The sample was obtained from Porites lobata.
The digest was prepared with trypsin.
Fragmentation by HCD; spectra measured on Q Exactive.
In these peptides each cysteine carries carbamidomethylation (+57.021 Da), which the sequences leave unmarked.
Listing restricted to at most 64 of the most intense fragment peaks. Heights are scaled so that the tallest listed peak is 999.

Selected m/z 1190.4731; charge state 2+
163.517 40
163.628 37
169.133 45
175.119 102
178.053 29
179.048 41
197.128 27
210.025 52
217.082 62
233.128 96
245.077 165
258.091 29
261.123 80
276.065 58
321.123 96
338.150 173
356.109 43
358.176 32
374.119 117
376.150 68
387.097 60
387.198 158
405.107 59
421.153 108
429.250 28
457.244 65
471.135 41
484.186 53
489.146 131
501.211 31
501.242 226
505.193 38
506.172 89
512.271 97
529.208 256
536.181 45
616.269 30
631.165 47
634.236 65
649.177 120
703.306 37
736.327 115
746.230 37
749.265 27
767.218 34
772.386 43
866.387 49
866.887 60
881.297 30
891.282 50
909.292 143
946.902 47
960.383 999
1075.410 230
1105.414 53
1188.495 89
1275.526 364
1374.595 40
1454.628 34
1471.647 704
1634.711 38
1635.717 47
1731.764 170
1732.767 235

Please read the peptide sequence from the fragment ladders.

The 2+ precursor ion, m/z 1190.4731, has neutral mass 2378.932 Da.

The y-ion series, read from the C-terminus, with a start of 19.018 (water plus a proton):
y1 175.119: +156.101 = R
y3 387.198: +212.079 = maybe D + P; order not shown
y4 501.242: +114.044 = N
y5 616.269: +115.027 = D
y6 703.306: +87.037 = S
y8 960.383: +257.077 = maybe C(+57.02) + P; order not shown
y9 1075.410: +115.027 = D
y10 1188.495: +113.085 = L/I
y11 1275.526: +87.031 = S
y12 1374.595: +99.069 = V
y13 1471.647: +97.052 = P
y14 1634.711: +163.064 = Y
y15 1731.764: +97.053 = P
Last y ion to MH+: 648.17 = residues left unassigned

With a proton (1.007) as the starting point, the b ladder from the N-terminus reads:
b2 245.077: +244.070 = maybe D + E, or M(+15.99) + P; order not shown
b3 374.119: +129.042 = E
b4 489.146: +115.027 = D
b5 649.177: +160.031 = C(+57.02)
b6 746.230: +97.053 = P
b7 909.292: +163.062 = Y
b9 1105.414: +196.122 = maybe P + V; order not shown

So far the sequence reads <gap 244.070>EDCPYPVSLD<gap 257.077>SDN<gap 212.079>R, with masses in place of the unread parts. Each L may be isoleucine.

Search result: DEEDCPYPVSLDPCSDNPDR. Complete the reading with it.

- DE: calculated 244.070, observed 244.070
- PC(+57.02): calculated 257.083, observed 257.077
- PD: calculated 212.080, observed 212.079
Whole peptide: calculated 2378.927 Da, measured 2378.932.

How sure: 0.99
Matched peaks:
y1 175.119
y3 387.198
y4 501.242
y5 616.269
y6 703.306
y8 960.383
y9 1075.410
y10 1188.495
y11 1275.526
y12 1374.595
y13 1471.647
y13^2+ 736.327
y14 1634.711
y15 1731.764
y15^2+ 866.387
b2 245.077
b3 374.119
b4 489.146
b5 649.177
b6 746.230
b7 909.292
b9 1105.414
y13-17 1454.628
b3-18 356.109
b4-18 471.135
b5-18 631.165
b7-18 891.282
a2 217.082
a7 881.297
int PV-28 169.133
int PV 197.128
int PY-28 233.128
int CP 258.091
int PY 261.123
int DC 276.065
int PYP 358.176
int EDC-18 387.097
int EDC 405.107
int CPY 421.153
int PYPV 457.244
int PVSLD 512.271
int DCPY 536.181
y15^2+ isotope 866.887
y14 isotope 1635.717
y15 isotope 1732.767